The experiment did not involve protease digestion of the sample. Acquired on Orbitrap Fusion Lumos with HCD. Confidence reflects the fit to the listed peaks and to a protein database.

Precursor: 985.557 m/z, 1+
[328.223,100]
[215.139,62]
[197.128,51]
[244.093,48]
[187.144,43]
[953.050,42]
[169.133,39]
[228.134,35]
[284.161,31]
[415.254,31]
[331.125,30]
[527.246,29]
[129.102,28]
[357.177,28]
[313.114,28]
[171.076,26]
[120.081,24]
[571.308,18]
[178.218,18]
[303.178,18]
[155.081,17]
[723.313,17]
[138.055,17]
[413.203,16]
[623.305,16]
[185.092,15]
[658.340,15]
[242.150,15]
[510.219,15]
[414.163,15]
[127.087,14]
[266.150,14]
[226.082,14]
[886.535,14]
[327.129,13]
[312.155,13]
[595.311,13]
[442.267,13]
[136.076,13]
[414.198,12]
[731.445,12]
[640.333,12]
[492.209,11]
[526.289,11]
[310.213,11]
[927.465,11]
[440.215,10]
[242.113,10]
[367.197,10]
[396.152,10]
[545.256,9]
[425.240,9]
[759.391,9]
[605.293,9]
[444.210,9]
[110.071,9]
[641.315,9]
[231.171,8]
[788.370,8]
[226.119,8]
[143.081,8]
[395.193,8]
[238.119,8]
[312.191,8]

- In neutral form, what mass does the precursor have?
  Taking the proton mass 1.00728 off the m/z and then multiplying by 1 gives 984.550 Da.

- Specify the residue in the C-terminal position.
  Leucine or isoleucine, L/I.

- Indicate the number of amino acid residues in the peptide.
  The peptide has 9 residues.

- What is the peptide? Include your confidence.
  TLINESPVL
Reliability: 99%
Other contenders: none

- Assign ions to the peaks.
  187.144 → a2+
215.139 → b2+
231.171 → y2+
266.150 → internal-SPV-H2O
284.161 → internal-SPV
310.213 → y3-H2O+
313.114 → internal-NES-H2O
328.223 → b3+
331.125 → internal-NES
357.177 → internal-INE
413.203 → internal-ESPV
415.254 → y4+
425.240 → b4-NH3+
442.267 → b4+
444.210 → internal-INES
526.289 → y5-H2O+
571.308 → b5+
640.333 → b6-H2O+
641.315 → b6-NH3+
658.340 → b6+

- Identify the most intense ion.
  m/z 328.223 is labelled b3+, which refers to the first 3 residues (TLI), charge 1+.

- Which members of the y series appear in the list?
  y2 and y4.